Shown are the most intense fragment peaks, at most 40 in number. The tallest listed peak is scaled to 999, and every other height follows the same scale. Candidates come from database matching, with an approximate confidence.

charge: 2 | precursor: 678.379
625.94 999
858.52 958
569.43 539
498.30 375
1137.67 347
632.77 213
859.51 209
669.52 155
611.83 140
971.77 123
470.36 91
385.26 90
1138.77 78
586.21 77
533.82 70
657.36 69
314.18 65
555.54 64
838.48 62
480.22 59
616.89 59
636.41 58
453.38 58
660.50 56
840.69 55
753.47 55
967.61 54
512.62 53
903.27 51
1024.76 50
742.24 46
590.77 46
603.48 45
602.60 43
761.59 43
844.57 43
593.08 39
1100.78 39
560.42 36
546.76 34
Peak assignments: b12^2+ (625.94), y8 (858.52), b11^2+ (569.43), b5 (498.30), b11 (1137.67), y8 M+1 (859.51), parent-H2O^2+ (669.52), y9 (971.77), a5 (470.36), b4 (385.26), b11 M+1 (1138.77), y6-NH3 (657.36), y3-H2O (314.18), b8 (838.48), b9 (967.61), y7 (761.59), y10 (1100.78)
Matches:
  ALAELPSREGLLS: 0.99
Modifications: none; Calculated mass: 1354.7456 Da; Matched intensity: 75%; Backbone bonds with an ion: 8 of 12; Protein match: Large ribosomal subunit protein uL10 (rplJ, P42923); Protein positions: 125-137; Measured neutral mass: 1354.743 Da; Specificity: one end was not made by the enzyme; Order taken from the database: A1-A3, S7-R8, G10-L11

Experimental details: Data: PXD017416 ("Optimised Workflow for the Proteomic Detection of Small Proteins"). The sample originates from Bacillus subtilis subsp. subtilis str. 168. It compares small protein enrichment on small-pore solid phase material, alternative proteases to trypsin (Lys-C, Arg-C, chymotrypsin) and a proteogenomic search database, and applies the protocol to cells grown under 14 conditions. Conditions of this sample: strain: 168 trp+; material: cells (intracellular proteins); extract: Lys-C digest; method: LTQ Orbitrap Elite, CID. Proteins were digested with trypsin. MS2 fragmentation method: CID. Low-resolution MS/MS; allow 0.5 m/z on fragment masses.